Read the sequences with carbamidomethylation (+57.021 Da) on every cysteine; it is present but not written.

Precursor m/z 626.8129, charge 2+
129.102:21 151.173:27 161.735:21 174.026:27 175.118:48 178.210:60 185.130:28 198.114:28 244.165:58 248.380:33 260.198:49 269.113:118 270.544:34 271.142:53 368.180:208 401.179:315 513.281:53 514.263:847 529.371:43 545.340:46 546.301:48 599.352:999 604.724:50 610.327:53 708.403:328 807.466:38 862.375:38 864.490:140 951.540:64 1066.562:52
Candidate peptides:
#1 ADDSGVYTVVAR 99%
Modified residues: none; Molecular formula: C53H85N15O20; Monoisotopic mass: 1251.6095 Da; Error: +1.4 ppm; Share of listed intensity explained: 18%; Cleavages seen: 7 of 11; Taxon: Trichoplusia ni
Ion assignments:
129.102 21 unknown
151.173 27 unknown
161.735 21 unknown
174.026 27 unknown
175.118 48 y1
178.210 60 unknown
185.130 28 unknown
198.114 28 unknown
244.165 58 unknown
248.380 33 unknown
260.198 49 unknown
269.113 118 unknown
270.544 34 unknown
271.142 53 unknown
368.180 208 unknown
401.179 315 unknown
513.281 53 unknown
514.263 847 unknown
529.371 43 unknown
545.340 46 y5
546.301 48 unknown
599.352 999 unknown
604.724 50 unknown
610.327 53 unknown
708.403 328 y6
807.466 38 y7
862.375 38 unknown
864.490 140 y8
951.540 64 y9
1066.562 52 y10

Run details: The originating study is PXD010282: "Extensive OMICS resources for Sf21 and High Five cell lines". Species in the dataset: Spodoptera frugiperda and Trichoplusia ni. Conditions of this sample: strain: High Five; material: cells; extract: tryptic peptides, high pH reversed-phase prefractionated; method: MaxQuant Andromeda peak list, HCD FTMS. Protein digestion was performed with trypsin. Charge deconvolution was applied to those fragments whose charge was readable.